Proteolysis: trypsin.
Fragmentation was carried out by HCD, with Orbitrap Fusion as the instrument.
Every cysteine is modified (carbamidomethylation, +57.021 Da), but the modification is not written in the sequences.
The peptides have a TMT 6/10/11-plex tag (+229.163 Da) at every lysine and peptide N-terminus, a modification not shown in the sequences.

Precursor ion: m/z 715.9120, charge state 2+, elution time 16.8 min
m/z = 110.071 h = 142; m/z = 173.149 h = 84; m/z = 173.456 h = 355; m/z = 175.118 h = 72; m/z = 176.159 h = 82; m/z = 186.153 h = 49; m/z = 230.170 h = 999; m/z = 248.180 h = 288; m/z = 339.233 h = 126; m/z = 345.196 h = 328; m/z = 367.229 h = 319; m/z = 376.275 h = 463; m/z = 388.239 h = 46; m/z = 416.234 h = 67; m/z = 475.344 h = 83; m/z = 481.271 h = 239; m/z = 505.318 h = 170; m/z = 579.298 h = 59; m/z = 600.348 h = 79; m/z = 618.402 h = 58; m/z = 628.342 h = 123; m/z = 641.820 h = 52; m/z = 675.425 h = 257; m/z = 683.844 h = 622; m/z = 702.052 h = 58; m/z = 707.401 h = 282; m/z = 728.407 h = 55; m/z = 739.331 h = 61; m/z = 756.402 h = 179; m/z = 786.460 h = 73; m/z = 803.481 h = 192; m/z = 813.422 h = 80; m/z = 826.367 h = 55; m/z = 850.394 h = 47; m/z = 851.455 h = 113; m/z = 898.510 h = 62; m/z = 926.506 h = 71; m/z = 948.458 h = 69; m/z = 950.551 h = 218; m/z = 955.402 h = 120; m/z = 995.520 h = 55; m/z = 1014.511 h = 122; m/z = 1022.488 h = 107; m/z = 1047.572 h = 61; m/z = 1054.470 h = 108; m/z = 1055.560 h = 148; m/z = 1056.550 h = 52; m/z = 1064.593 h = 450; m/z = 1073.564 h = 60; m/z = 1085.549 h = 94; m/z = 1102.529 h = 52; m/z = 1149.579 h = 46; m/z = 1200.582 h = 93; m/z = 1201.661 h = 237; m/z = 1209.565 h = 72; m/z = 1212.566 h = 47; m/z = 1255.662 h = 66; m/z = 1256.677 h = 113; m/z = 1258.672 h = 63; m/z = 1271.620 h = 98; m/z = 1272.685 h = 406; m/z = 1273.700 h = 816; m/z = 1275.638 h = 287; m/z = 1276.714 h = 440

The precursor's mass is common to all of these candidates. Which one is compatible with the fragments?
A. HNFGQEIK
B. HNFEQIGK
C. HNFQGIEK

C, namely HNFQGIEK. Matched ions (b and y): 10 for A, 8 for B and 13 for C.

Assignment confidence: very strong, 99%
Explained peaks: 110.071: imm. H; 230.170: tag ion; 339.233: a1; 367.229: b1; 376.275: y1; 481.271: b2; 505.318: y2; 600.348: a3; 618.402: y3; 628.342: b3; 675.425: y4; 707.401: precursor-NH3++; 728.407: a4; 756.402: b4; 786.460: y5-NH3; 803.481: y5; 813.422: b5; 898.510: a6; 926.506: b6; 950.551: y6; 1047.572: y7-NH3; 1064.593: y7